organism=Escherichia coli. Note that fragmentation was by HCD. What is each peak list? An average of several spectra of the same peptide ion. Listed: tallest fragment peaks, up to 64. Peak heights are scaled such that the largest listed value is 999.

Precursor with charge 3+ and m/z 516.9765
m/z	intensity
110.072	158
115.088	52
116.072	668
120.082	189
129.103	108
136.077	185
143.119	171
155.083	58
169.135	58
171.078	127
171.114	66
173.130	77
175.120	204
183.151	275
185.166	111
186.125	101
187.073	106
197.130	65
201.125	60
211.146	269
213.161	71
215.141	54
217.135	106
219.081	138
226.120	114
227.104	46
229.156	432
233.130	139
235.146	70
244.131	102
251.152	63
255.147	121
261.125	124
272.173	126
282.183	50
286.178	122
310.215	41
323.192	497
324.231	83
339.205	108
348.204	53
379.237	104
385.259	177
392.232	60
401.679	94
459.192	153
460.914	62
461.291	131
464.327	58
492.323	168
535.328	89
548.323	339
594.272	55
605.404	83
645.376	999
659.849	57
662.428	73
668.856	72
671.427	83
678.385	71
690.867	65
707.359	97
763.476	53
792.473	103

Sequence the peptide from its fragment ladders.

The 3+ precursor at m/z 516.9765 corresponds to a neutral mass of 1547.908 Da.

y ladder from the C-terminus, baseline water + proton = 19.018:
y1 175.120: +156.102 = R
y2 272.173: +97.053 = P
y3 385.259: +113.086 = L/I
y4 548.323: +163.064 = Y
y5 645.376: +97.053 = P
Between the last y ion and the whole peptide (MH+): 903.54 = residues not identified by this step

b series (read from the N-terminus; start 1.007, a proton):
b2 211.146: +210.139 = a mass that would fit L/I + P
b3 282.183: +71.037 = A
b4 379.237: +97.054 = P
b5 492.323: +113.086 = L/I
b6 605.404: +113.081 = L/I
b7 662.428: +57.024 = G

The complement of y 645.376 lies 242.12 from b 662.428: a mass that would fit E + L/I, or K + N, or N + Q

Sequence with mass gaps: [210.139]APLLG[242.12]PYLPR. Each L may be isoleucine.

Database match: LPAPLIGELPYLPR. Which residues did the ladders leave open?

LP weighs 210.137, for the gap of 210.139.
EL weighs 242.127, for the gap of 242.12.
Its calculated mass is 1547.908 Da, and the precursor gives 1547.908.

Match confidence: 99%
Fragment annotation: {"136.077": "imm. Y", "143.119": "IG-CO internal", "171.114": "IG internal", "175.120": "y1", "183.151": "a2", "187.073": "GE internal", "211.146": "b2", "233.130": "PY-CO internal", "255.147": "y2-NH3", "261.125": "PY internal", "272.173": "y2", "282.183": "b3", "323.192": "y5^2", "324.231": "PLI internal", "379.237": "b4", "385.259": "y3", "464.327": "a5", "492.323": "b5", "548.323": "y4", "605.404": "b6", "645.376": "y5", "662.428": "b7"}